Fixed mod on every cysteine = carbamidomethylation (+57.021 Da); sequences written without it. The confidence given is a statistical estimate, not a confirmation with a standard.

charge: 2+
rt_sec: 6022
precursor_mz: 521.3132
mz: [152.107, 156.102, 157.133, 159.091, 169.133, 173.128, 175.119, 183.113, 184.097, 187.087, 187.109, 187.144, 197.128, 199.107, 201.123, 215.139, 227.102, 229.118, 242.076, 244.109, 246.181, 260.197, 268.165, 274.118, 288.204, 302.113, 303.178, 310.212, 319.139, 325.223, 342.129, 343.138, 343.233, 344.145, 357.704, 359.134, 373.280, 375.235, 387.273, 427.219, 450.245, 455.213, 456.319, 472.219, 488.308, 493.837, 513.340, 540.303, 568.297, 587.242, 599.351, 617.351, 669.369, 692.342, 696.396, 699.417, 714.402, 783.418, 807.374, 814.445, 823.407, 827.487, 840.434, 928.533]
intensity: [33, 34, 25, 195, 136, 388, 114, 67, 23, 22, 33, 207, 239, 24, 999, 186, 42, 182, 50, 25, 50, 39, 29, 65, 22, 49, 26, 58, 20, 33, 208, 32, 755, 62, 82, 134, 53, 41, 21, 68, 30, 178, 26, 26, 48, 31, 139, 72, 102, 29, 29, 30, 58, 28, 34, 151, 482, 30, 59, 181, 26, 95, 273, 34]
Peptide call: LTIPEDLLK (confidence 99%)
Modified residues: none
Molecular formula: C48H84N10O15
Precursor error: +0.1 ppm
Intensity explained: 29%
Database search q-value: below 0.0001
From protein: Multidrug resistance protein MdtA-like barrel-sandwich hybrid domain-containing protein (SPO0111, Q5LWQ4)
Organism: Ruegeria pomeroyi
Measured neutral mass: 1040.612 Da
Peak labels: 187.144 = a2, 197.128 = b2-18, 215.139 = b2, 260.197 = y2, 310.212 = b3-18, 342.129 = int(PED), 357.704 = y6^2+, 373.280 = y3, 455.213 = int(IPED), 488.308 = y4, 568.297 = int(PEDLL), 617.351 = y5, 696.396 = y6-18, 714.402 = y6, 827.487 = y7, 928.533 = y8
Probable second peptide in the scan: DLDWGIPVK (2+), giving 229.118 = b2, 246.181 = y2, 343.233 = y3, 344.145 = b3, 456.319 = y4, 513.340 = y5, 587.242 = b5, 699.417 = y6, 814.445 = y7

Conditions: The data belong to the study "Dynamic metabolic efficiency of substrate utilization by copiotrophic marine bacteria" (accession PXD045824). The study covers Alteromonas macleodii and Ruegeria pomeroyi DSS-3. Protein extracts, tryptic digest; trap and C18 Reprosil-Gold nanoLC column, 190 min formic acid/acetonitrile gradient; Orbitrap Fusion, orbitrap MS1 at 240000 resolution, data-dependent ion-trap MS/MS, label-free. Conditions of this sample: strain: DSS-3; material: cells; medium: acetate. The peptides result from digestion with trypsin. The instrument was Orbitrap Fusion.